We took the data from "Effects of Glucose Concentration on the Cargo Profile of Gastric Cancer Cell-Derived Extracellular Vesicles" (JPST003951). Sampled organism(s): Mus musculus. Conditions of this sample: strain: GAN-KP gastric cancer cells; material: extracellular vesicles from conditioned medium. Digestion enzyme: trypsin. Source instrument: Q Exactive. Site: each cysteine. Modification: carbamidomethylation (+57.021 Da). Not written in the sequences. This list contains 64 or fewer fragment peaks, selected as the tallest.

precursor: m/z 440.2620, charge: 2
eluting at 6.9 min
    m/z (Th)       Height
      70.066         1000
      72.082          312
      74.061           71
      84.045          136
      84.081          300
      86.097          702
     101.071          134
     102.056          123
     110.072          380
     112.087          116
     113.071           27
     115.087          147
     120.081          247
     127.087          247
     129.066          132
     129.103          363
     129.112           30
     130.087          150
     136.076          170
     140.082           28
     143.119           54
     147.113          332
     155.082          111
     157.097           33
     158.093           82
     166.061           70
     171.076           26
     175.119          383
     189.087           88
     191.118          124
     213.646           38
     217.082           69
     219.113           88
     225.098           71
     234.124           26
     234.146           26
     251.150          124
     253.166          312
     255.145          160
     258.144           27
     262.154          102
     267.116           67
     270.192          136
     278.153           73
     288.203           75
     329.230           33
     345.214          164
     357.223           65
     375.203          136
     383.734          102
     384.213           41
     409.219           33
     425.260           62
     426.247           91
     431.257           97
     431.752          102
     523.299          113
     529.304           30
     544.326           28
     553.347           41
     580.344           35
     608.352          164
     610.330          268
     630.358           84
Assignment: LRSPPGPR
How sure: 0.99
Molecular formula: C38H66N14O10; Theoretical neutral mass: 878.5086 Da; Precursor error: +0.9 ppm; Neutral mass: 878.509 Da; Order not shown by the fragments: L1-R2, P5-G6
Ions assigned: immonium P at 70.07, immonium L/I at 86.10, immonium R-NH3 at 112.09, internal PG-CO at 127.09, immonium R at 129.11, internal PG at 155.08, y1-NH3 at 158.09, y1 at 175.12, b2-NH3 at 253.17, y2-NH3 at 255.15, y5^2 at 262.15, b2 at 270.19, a3 at 329.23, b3 at 357.22, y7-NH3^2 at 375.20, y4-NH3 at 409.22, y4 at 426.25, prec-H2O^2 at 431.26, prec-NH3^2 at 431.75, y5 at 523.30, b6 at 608.35, y6 at 610.33